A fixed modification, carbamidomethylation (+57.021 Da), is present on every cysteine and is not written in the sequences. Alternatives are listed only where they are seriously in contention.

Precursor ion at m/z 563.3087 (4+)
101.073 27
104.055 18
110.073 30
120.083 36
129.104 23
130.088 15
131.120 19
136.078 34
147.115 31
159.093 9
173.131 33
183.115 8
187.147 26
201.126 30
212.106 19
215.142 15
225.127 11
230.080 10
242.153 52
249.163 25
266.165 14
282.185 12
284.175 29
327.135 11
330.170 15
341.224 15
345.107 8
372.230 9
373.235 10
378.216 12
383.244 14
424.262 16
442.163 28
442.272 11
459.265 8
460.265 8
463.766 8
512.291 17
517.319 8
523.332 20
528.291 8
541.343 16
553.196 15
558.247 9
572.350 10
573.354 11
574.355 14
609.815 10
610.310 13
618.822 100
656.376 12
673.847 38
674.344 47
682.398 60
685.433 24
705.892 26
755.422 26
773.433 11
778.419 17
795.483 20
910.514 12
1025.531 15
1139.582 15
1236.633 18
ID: LQVTVMTIQPNDDIGLEVHK - almost certain
Calculated mass: 2249.1726 Da; Precursor error: +14.7 ppm; Bonds covered: 15 of 19; Taxon: Carnobacterium maltaromaticum
Interpreted peaks:
m/z 147.12: y1
m/z 284.18: y2
m/z 383.24: y3
m/z 512.29: y4
m/z 682.40: y6
m/z 795.48: y7
m/z 910.51: y8
m/z 1025.53: y9
m/z 1139.58: y10
m/z 1236.63: y11
m/z 618.82: y11²⁺
m/z 242.15: b2
m/z 341.22: b3
m/z 442.27: b4
m/z 541.34: b5
m/z 773.43: b7
m/z 129.10: y1-H2O
m/z 130.09: y1-NH3
m/z 266.17: y2-H2O
m/z 609.82: y11-H2O²⁺
m/z 610.31: y11-NH3²⁺
m/z 673.85: y12-H2O²⁺
m/z 674.34: y12-NH3²⁺
m/z 225.13: b2-NH3
m/z 424.26: b4-H2O
m/z 523.33: b5-H2O
m/z 755.42: b7-H2O
m/z 173.13: VT-CO internal
m/z 183.12: VT-H2O internal
m/z 187.15: TI-CO internal
m/z 201.13: VT internal
m/z 212.11: PN internal
m/z 215.14: TI internal
m/z 230.08: ND internal
m/z 327.14: PND internal
m/z 345.11: NDD internal
m/z 442.16: PNDD internal
m/z 101.07: imm. Q
m/z 104.06: imm. M
m/z 110.07: imm. H

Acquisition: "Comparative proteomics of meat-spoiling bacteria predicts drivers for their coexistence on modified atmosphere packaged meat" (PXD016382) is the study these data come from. The sample: material: bacterial cells; medium: meat simulation medium; time: exponential growth phase. The digesting enzyme was trypsin. MS instrument: Q Exactive HF-X | fragmentation: HCD.